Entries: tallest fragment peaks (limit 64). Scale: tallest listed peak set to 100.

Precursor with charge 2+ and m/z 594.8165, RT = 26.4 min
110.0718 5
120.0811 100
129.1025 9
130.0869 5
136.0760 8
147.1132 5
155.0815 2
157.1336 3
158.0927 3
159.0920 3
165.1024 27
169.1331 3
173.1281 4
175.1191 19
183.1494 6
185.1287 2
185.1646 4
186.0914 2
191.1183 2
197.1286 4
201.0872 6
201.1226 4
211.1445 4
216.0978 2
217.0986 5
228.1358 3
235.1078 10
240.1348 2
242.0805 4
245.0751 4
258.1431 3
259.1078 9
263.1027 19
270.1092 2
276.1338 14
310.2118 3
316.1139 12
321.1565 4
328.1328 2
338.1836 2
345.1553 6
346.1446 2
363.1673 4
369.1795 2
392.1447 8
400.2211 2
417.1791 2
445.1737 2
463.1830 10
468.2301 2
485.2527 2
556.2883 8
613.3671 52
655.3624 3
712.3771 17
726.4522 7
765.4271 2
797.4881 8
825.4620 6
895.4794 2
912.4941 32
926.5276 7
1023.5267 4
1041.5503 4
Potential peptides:
- FDEAIPVLER, probability 0.95
Mods: none
Elemental formula: C54H85N13O17
Share of listed intensity explained: 57%
Backbone bonds with an ion: 6 of 9
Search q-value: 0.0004
Annotation:
m/z 120.0811: imm(F)
m/z 613.3671: y5
m/z 175.1191: y1
m/z 263.1027: b2
m/z 316.1139: internal DEA
m/z 235.1078: a2
m/z 463.1830: b4
m/z 392.1447: b3
m/z 797.4881: y7
m/z 726.4522: y6
m/z 926.5276: y8
m/z 183.1494: internal IP-CO
m/z 201.0872: internal EA
m/z 245.0751: internal DE
m/z 1041.5503: y9
m/z 211.1445: internal IP
m/z 197.1286: internal PV
m/z 157.1336: internal AI-CO
m/z 169.1331: internal PV-CO
m/z 310.2118: internal IPV
m/z 158.0927: y1-NH3
m/z 185.1287: internal AI
m/z 400.2211: y3-NH3
m/z 445.1737: b4-H2O

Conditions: Enzymatic digestion was performed using trypsin. MS used: Q Exactive.